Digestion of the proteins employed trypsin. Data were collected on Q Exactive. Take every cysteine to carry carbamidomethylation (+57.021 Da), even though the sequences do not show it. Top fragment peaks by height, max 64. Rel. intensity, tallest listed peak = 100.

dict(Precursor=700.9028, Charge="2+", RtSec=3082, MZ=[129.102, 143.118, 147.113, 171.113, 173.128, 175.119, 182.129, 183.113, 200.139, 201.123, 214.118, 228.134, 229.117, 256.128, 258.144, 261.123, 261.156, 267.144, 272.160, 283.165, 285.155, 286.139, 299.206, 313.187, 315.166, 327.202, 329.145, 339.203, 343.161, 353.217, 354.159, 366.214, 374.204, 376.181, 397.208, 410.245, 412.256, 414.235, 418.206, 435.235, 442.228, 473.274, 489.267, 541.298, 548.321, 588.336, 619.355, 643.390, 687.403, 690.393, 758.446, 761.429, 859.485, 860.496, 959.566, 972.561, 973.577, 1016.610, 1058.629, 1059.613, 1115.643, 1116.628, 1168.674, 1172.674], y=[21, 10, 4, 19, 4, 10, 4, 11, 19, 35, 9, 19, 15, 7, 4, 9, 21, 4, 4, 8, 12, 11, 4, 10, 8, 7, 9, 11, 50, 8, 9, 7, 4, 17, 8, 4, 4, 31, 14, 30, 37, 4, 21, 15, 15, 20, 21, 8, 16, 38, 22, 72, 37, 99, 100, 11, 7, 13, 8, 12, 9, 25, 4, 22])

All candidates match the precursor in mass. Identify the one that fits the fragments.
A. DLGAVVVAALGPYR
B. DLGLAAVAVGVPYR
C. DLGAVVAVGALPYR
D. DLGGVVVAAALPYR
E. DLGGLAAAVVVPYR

Which one? D, DLGGVVVAAALPYR.

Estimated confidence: 90%
Peaks accounted for: {"175.119": "y1+", "435.235": "y3+", "548.321": "y4+", "619.355": "y5+", "690.393": "y6+", "761.429": "y7+", "860.496": "y8+", "959.566": "y9+", "1058.629": "y10+", "1115.643": "y11+", "1172.674": "y12+", "643.390": "y13++", "229.117": "b2+", "286.139": "b3+", "343.161": "b4+", "442.228": "b5+", "541.298": "b6+", "418.206": "y3-NH3+", "201.123": "a2+", "258.144": "a3+", "315.166": "a4+", "414.235": "a5+", "214.118": "int. GGV", "228.134": "int. LGG", "261.123": "int. PY", "313.187": "int. GGVV", "327.202": "int. LGGV", "353.217": "int. AALP", "374.204": "int. LPY"}
Apparently also in the isolation window: LGLGSLTAVVIDNK [z=2] - y1+ 147.113, b2+ 171.113, y2+ 261.156, y3+ 376.181, y4+ 489.267, y5+ 588.336, y6+ 687.403, y8+ 859.485, y11+ 1116.628